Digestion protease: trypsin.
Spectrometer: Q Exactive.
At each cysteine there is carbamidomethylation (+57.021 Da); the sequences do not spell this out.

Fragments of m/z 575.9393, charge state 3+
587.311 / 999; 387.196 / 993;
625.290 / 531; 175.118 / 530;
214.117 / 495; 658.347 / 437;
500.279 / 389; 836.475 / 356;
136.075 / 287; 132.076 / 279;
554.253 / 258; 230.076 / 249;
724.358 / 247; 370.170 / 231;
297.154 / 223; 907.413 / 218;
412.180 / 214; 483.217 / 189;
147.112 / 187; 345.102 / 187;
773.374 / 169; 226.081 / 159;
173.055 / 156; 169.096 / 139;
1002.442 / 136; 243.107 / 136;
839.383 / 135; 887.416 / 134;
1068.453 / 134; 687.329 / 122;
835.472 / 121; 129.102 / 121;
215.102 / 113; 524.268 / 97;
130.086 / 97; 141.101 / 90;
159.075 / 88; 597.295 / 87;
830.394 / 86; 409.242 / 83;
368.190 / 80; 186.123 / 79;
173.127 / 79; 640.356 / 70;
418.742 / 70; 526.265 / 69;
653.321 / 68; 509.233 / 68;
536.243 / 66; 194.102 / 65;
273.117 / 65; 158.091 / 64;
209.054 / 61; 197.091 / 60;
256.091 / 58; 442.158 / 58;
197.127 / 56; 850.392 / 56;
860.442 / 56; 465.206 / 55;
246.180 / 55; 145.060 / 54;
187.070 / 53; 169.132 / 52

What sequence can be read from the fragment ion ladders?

Given a precursor m/z of 575.9393 and a charge of 3+, the neutral mass equals 1724.796 Da.

Reading the y ions from the C-terminus, with water plus a proton (19.018) as the start:
y1 175.118: +156.100 = R
y3 387.196: +212.078 = a gap that fits D + P (order open)
y4 500.279: +113.083 = L/I
y5 587.311: +87.032 = S
y6 658.347: +71.036 = A
y7 773.374: +115.027 = D
y8 830.394: +57.020 = G
y9 887.416: +57.022 = G
y10 1002.442: +115.026 = D
The whole peptide (MH+) lies 723.36 above the last y ion, matching a stretch of undetermined residues

Stepping through the b ions from the N-terminus, beginning from a proton (1.007):
b2 169.096: +168.089 = a gap that fits A + P (order open)
b4 368.190: +199.094 = a gap that fits A + Q (order open)
b5 483.217: +115.027 = D
b6 554.253: +71.036 = A
b7 625.290: +71.037 = A
b8 724.358: +99.068 = V
b9 839.383: +115.025 = D
b ion 1068.453: +229.070 = a gap that fits D + N (order open)

What the steps support is [gap 168.089][gap 199.094]DAAVDGGDASL[gap 212.078]R; they leave the rest open. L = Leu or Ile.

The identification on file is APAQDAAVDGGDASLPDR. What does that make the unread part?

The gap of 168.089 is AP, calculated 168.090.
The gap of 199.094 is AQ, calculated 199.096.
The gap of 212.078 is PD, calculated 212.080.
The peptide's calculated mass is 1724.797 Da.

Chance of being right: 99%
Ions assigned: y5 = 587.311; y3 = 387.196; b7 = 625.290; y1 = 175.118; y6 = 658.347; y4 = 500.279; b6 = 554.253; int(DGG) = 230.076; b8 = 724.358; y3-NH3 = 370.170; int(PAQ) = 297.154; int(PAQD) = 412.180; b5 = 483.217; int(DGGD) = 345.102; y7 = 773.374; int(DG) = 173.055; b2 = 169.096; y10 = 1002.442; b9 = 839.383; y9 = 887.416; b12 = 1068.453; int(VD) = 215.102; a2 = 141.101; int(AS) = 159.075; a7 = 597.295; y8 = 830.394; b4 = 368.190; b6-H2O = 536.243; y3++ = 194.102; y2-NH3 = 273.117; y1-NH3 = 158.091; b5-H2O = 465.206; int(DG-CO) = 145.060; int(DA) = 187.070